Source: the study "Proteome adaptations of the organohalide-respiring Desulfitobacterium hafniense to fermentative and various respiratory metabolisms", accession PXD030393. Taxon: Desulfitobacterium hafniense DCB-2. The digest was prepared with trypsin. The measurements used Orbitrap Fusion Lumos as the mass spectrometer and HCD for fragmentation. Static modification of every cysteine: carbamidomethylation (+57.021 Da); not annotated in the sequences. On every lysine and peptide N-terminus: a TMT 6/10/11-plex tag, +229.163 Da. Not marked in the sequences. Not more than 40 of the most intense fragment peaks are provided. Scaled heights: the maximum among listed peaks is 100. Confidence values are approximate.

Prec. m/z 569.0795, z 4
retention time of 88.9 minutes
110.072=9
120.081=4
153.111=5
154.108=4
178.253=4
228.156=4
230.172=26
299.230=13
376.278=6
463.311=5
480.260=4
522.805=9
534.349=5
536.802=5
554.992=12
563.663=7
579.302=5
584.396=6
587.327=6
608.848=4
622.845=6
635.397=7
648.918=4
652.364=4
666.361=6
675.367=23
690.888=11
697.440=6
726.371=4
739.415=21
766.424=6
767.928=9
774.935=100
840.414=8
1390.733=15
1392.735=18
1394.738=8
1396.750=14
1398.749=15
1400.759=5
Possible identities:
- DSFFNHEIKPVIVGGR: high
Modified residues: only the fixed ones | Elemental formula: C99[13C]8H167N25[15N]2O27 | Theoretical neutral mass: 2272.2734 Da | Error: +6.8 ppm | Share of listed intensity explained: 17% | Backbone bonds with an ion: 6 of 15 | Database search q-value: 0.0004 | Species: Desulfitobacterium hafniense | Neutral mass: 2272.289 Da | Order not shown by the fragments: D1-F3, I8-K9, P10-R16
Peak identities: [(110.072, "Imm-H"), (120.081, "Imm-F"), (230.172, "tag ion"), (579.302, "b3"), (584.396, "y9++"), (648.918, "y10++"), (697.440, "y7"), (726.371, "b4"), (840.414, "b5")]